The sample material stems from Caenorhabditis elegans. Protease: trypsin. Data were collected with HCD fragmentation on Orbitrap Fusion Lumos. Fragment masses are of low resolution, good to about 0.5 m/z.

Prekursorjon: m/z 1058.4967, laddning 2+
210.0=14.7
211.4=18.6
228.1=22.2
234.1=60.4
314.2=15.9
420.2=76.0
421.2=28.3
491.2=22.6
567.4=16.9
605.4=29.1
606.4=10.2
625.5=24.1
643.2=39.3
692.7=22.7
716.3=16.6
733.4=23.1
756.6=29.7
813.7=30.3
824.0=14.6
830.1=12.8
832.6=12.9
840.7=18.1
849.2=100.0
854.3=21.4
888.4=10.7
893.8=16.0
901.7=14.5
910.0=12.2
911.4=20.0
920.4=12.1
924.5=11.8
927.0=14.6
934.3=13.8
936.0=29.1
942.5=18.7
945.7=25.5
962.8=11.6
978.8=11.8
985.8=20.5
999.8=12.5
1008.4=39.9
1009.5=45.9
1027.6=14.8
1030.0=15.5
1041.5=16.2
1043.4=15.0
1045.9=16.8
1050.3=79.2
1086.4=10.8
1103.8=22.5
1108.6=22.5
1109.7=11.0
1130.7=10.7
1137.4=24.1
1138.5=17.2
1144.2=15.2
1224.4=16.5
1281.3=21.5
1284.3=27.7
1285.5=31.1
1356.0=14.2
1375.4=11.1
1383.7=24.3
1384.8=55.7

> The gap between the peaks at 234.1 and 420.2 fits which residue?
The residue matching the gap of 186.1 is tryptophan (W), residue mass 186.1.

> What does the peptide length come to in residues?
Length: 17 residues.

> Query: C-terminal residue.
Lysine, symbol K.

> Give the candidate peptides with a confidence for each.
{"ARPQNYYDEFVQNAWSK": "confident"}

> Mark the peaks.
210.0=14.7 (b2-H2O)
211.4=18.6 (?)
228.1=22.2 (b2)
234.1=60.4 (y2)
314.2=15.9 (?)
420.2=76.0 (y3)
421.2=28.3 (y3 isotope)
491.2=22.6 (y4)
567.4=16.9 (b5)
605.4=29.1 (y5)
606.4=10.2 (y5 isotope)
625.5=24.1 (?)
643.2=39.3 (b10++)
692.7=22.7 (?)
716.3=16.6 (y6-NH3)
733.4=23.1 (y6)
756.6=29.7 (?)
813.7=30.3 (b13++)
824.0=14.6 (?)
830.1=12.8 (?)
832.6=12.9 (y7 or y13++)
840.7=18.1 (?)
849.2=100.0 (b14++)
854.3=21.4 (?)
888.4=10.7 (?)
893.8=16.0 (?)
901.7=14.5 (?)
910.0=12.2 (?)
911.4=20.0 (?)
920.4=12.1 (?)
924.5=11.8 (?)
927.0=14.6 (?)
934.3=13.8 (?)
936.0=29.1 (?)
942.5=18.7 (?)
945.7=25.5 (?)
962.8=11.6 (?)
978.8=11.8 (?)
985.8=20.5 (?)
999.8=12.5 (?)
1008.4=39.9 (b8)
1009.5=45.9 (?)
1027.6=14.8 (?)
1030.0=15.5 (?)
1041.5=16.2 (?)
1043.4=15.0 (?)
1045.9=16.8 (?)
1050.3=79.2 (?)
1086.4=10.8 (?)
1103.8=22.5 (?)
1108.6=22.5 (y9)
1109.7=11.0 (y9 isotope)
1130.7=10.7 (?)
1137.4=24.1 (b9)
1138.5=17.2 (b9 isotope)
1144.2=15.2 (?)
1224.4=16.5 (?)
1281.3=21.5 (?)
1284.3=27.7 (?)
1285.5=31.1 (?)
1356.0=14.2 (?)
1375.4=11.1 (?)
1383.7=24.3 (b11)
1384.8=55.7 (?)

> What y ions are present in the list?
y2, y3, y4, y5, y6 and y9.